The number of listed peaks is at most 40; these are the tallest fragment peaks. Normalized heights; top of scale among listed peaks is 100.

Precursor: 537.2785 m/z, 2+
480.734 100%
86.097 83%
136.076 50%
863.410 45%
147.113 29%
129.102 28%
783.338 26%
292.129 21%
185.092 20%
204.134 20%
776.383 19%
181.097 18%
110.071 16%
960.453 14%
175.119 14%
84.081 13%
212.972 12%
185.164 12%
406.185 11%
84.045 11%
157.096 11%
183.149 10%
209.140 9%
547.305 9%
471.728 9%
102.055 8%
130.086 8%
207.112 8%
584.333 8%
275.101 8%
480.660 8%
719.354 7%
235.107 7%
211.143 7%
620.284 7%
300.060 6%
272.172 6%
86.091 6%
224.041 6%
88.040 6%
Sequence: IPSGGDGETLK
Reliability: 99%
Monoisotopic mass: 1072.5401 Da
Precursor mass error: +2.2 ppm
Explained intensity: 61%
Bonds covered: 6 of 10
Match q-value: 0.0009
Source protein: Integrin alpha-1 (ITGA1, F1MMN6)
Species: Bos taurus
Measured neutral mass: 1072.542 Da
Interpreted peaks: imm E-H2O at 84.045, imm K-NH3 at 84.081, imm L/I at 86.097, imm D at 88.040, imm E at 102.055, y1-H2O at 129.102, y1-NH3 at 130.086, y1 at 147.113, internal-PS-CO at 157.096, a2 at 183.149, internal-PS at 185.092, b2 at 211.143, y10-H2O++ at 471.728, y10++ at 480.734, y5 at 547.305, y7 at 719.354, y8 at 776.383, y9 at 863.410, y10 at 960.453

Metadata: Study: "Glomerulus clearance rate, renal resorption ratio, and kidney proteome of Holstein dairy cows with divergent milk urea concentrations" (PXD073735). The sample derives from Bos taurus. Recorded for this sample: strain: German Holstein; material: kidney cortex and medulla; medium: total mixed ration, 15% crude protein. Digestion of the proteins employed trypsin. MS used: Q Exactive HF.